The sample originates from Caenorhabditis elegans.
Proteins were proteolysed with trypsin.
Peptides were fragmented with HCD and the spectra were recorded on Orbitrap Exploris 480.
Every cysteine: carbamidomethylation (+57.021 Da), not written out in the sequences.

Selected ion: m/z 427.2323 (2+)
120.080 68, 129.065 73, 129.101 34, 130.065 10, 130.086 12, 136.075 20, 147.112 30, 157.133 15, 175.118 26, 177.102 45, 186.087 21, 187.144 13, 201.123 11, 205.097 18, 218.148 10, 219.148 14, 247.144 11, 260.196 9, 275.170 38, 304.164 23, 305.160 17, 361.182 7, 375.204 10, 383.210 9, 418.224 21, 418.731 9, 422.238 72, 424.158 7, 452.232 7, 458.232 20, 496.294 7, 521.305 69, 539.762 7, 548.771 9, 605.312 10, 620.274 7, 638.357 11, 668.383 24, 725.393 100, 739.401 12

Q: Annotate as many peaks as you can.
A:
120.080,imm. F
129.065,b2
129.101,y1-H2O
130.086,y1-NH3
147.112,y1
177.102,GF-CO internal
186.087,b3
201.123,y2-NH3
205.097,GF internal
218.148,y2
219.148,FV-CO internal
247.144,FV internal
275.170,y3
304.164,GFV internal
375.204,AGFV internal
418.224,precursor-H2O++
422.238,y4
521.305,y5
668.383,y6
725.393,y7

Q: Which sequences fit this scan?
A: GAGFVFGAK
Posterior probability: 0.99

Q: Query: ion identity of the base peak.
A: The ion y7 gives the peak at m/z 725.393; it corresponds to the last 7 residues (GFVFGAK), charge 1+.

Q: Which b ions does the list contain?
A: b2 and b3.

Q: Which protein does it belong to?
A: Serine/threonine-protein phosphatase 6 catalytic subunit (pph-6, Q09496), residues 238 to 246.

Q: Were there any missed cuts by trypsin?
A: None were missed.